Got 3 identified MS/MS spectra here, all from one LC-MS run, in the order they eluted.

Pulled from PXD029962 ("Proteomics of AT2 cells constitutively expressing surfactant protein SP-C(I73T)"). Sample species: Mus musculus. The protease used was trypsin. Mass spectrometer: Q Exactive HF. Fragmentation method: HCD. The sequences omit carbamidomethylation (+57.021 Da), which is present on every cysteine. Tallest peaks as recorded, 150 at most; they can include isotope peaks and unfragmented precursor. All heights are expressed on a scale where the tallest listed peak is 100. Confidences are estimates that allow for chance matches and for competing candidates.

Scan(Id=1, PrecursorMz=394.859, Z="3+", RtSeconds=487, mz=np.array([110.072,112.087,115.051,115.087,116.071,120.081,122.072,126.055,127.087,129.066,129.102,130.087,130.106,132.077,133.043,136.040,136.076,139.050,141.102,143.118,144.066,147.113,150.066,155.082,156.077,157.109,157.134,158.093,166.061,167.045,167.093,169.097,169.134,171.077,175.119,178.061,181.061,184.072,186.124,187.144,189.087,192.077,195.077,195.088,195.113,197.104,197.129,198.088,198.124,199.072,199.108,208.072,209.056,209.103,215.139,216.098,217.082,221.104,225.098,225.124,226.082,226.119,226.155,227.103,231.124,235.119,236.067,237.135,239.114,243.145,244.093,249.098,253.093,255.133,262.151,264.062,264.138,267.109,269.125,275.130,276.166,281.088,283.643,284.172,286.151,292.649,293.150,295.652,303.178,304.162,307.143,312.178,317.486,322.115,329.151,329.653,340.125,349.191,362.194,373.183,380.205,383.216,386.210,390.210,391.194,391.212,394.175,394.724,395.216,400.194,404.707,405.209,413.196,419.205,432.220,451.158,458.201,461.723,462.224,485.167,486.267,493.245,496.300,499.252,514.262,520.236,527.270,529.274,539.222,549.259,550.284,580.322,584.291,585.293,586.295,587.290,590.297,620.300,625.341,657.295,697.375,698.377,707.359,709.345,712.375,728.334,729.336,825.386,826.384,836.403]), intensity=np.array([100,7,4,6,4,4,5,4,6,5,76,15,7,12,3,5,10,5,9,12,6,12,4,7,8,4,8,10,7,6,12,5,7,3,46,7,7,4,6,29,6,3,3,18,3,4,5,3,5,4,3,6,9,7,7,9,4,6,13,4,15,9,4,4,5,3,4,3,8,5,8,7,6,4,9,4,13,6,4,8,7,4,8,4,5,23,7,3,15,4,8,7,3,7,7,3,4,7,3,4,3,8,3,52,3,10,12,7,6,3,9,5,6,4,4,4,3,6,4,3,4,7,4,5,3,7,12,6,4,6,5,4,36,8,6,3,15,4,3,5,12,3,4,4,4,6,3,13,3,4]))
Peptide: NQNELGHSQR, firm, 99%
Matched intensity: 35%
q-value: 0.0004
Fragment ions: {"175.119": "y1", "303.178": "y2", "390.210": "y3", "527.270": "y4", "264.138": "y4(2+)", "584.291": "y5", "292.649": "y5(2+)", "697.375": "y6", "349.191": "y6(2+)", "157.109": "y1-18", "158.093": "y1-17", "286.151": "y2-17", "373.183": "y3-17", "255.133": "y4-18(2+)", "283.643": "y5-18(2+)", "404.707": "y7-18(2+)", "225.098": "b2-18", "226.082": "b2-17", "340.125": "b3-17", "110.072": "immonium H", "112.087": "immonium R-17", "293.150": "y5(2+) 13C", "391.212": "y3 13C", "405.209": "y7-18(2+) 13C", "585.293": "y5 13C", "698.377": "y6 13C"}

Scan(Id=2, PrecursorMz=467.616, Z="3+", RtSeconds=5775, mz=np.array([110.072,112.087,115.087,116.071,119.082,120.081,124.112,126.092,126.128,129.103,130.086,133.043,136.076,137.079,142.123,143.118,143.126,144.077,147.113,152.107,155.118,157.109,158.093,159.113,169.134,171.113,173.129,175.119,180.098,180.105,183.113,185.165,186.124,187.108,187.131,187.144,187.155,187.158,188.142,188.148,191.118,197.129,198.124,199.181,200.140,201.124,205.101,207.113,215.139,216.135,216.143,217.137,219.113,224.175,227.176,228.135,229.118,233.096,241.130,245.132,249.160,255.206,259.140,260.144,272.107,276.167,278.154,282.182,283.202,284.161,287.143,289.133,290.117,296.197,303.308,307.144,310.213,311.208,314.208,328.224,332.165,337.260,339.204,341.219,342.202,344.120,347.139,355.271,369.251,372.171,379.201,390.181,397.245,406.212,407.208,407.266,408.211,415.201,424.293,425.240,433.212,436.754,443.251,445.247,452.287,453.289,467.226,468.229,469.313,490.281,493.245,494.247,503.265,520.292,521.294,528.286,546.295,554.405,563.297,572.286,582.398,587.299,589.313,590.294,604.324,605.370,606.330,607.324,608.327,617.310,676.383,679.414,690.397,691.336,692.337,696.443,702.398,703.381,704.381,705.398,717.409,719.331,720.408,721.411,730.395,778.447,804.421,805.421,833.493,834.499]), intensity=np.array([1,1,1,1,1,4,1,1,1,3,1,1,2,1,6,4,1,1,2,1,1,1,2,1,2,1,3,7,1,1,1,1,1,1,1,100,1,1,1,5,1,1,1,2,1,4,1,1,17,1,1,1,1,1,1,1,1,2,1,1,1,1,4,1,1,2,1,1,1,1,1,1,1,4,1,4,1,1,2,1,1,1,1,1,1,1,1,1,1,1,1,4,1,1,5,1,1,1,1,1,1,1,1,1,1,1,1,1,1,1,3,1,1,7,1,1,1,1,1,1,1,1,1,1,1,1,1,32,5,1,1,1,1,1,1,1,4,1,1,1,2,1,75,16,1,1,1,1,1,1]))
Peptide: KLININVLSVCK, good, 90%
Matched intensity: 6%
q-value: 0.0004
Fragment ions: {"147.113": "y1", "307.144": "y2", "406.212": "y3", "493.245": "y4", "606.330": "y5", "705.398": "y6", "355.271": "b3", "469.313": "b4", "582.398": "b5", "696.443": "b6", "129.103": "y1-18", "130.086": "y1-17", "289.133": "y2-18", "290.117": "y2-17", "224.175": "b2-18", "337.260": "b3-18", "169.134": "b3-18(2+)", "452.287": "b4-17", "679.414": "b6-17", "554.405": "a5", "133.043": "immonium C(cam)", "453.289": "b4-17 13C", "494.247": "y4 13C"}
Probable second peptide in the scan: TILSLMTR (2+), giving y1 175.119, b2 215.139, y2 276.167, b3 328.224, y3 407.208, y4 520.292, y5 607.324, y6 720.408, y7 833.493

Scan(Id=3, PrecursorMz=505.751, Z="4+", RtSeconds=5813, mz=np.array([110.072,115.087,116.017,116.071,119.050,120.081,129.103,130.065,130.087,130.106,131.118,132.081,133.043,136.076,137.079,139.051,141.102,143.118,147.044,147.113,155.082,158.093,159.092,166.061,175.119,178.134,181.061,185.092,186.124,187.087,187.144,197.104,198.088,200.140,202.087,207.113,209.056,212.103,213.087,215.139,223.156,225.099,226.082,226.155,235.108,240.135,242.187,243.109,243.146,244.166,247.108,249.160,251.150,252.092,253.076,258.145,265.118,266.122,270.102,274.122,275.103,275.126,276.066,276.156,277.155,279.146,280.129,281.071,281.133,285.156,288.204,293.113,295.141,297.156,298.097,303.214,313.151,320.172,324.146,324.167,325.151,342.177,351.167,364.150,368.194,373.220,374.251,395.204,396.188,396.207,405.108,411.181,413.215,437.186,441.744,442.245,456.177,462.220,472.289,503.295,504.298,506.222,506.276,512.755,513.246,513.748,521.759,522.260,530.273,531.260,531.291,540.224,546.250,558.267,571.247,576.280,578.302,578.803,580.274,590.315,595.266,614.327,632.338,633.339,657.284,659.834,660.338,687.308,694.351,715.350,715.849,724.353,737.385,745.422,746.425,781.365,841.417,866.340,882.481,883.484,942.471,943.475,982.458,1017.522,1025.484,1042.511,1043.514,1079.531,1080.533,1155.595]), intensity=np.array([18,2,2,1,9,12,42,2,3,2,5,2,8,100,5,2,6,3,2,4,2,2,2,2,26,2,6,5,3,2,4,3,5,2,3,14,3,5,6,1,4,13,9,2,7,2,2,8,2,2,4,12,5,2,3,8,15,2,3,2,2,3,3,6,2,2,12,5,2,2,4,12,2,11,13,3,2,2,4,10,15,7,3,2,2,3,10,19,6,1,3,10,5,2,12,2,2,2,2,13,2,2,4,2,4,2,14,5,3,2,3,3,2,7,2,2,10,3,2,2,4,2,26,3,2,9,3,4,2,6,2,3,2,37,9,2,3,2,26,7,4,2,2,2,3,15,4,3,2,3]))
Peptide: (pyro)-QNIAYEYLCHLEEAKR, good, 90%
Matched intensity: 58%
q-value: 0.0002
Fragment ions: {"175.119": "y1", "303.214": "y2", "374.251": "y3", "503.295": "y4", "632.338": "y5", "745.422": "y6", "882.481": "y7", "441.744": "y7(2+)", "1042.511": "y8", "521.759": "y8(2+)", "1155.595": "y9", "578.302": "y9(2+)", "659.834": "y10(2+)", "724.353": "y11(2+)", "226.082": "b2", "158.093": "y1-17", "243.146": "y4-18(2+)", "614.327": "y5-18", "1025.484": "y8-17", "512.755": "y8-18(2+)", "513.246": "y8-17(2+)", "715.350": "y11-18(2+)", "209.056": "b2-17", "198.088": "a2", "200.140": "int AK", "207.113": "int AY-28", "223.156": "int HL-28", "235.108": "int AY", "249.160": "int YL-28", "251.150": "int HL", "265.118": "int YE-28", "270.102": "int CH-28", "274.122": "int LC", "275.103": "int YE-18", "277.155": "int YL", "293.113": "int YE", "298.097": "int CH", "364.150": "int AYE", "411.181": "int LCH", "437.186": "int YLC", "456.177": "int YEY", "540.224": "int CHLE", "110.072": "immonium H", "133.043": "immonium C(cam)", "136.076": "immonium Y", "137.079": "immonium Y 13C", "266.122": "int YE-28 13C", "442.245": "y7(2+) 13C", "504.298": "y4 13C", "513.748": "y8-17(2+) 13C", "522.260": "y8(2+) 13C", "578.803": "y9(2+) 13C", "633.339": "y5 13C", "660.338": "y10(2+) 13C", "715.849": "y11-18(2+) 13C", "746.425": "y6 13C", "883.484": "y7 13C", "1043.514": "y8 13C"}